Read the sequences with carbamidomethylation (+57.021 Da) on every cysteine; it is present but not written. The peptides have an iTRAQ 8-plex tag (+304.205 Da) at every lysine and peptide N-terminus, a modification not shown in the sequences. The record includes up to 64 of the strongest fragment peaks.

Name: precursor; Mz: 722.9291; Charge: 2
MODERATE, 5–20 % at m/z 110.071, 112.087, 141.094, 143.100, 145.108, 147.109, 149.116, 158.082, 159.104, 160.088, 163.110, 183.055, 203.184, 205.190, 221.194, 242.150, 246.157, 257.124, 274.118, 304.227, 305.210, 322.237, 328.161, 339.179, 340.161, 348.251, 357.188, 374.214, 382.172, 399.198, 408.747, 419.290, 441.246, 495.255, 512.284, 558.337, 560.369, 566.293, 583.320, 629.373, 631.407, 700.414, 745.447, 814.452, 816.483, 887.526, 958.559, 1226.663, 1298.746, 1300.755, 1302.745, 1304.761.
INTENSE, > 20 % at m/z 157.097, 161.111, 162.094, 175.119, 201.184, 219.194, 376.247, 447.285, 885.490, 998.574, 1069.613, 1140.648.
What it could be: {"AALANAAAIQAR": "confident, 99%"}
Modifications: only the fixed ones | Mass error: -1.9 ppm | Intensity explained: 44% | Order not fixed by the main ion series: none
Fragment annotation:
imm. R-17: 112.09
y1: 175.12
y2: 246.16
int(ANA): 257.12
tag ion: 305.21
int(ANAA): 328.16
a1: 348.25
y3-17: 357.19
y3: 374.21
b1: 376.25
a2: 419.29
b2: 447.29
y5: 558.34
b3: 560.37
y6: 629.37
b4: 631.41
y7: 700.41
b5: 745.45
y8: 814.45
b6: 816.48
y9: 885.49
b7: 887.53
b8: 958.56
y10: 998.57
y11: 1069.61

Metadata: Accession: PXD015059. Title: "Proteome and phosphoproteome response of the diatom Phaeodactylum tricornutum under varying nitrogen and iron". In terms of species, the sample is from Phaeodactylum tricornutum. Proteolysis: trypsin. These spectra were measured on LTQ Orbitrap Velos.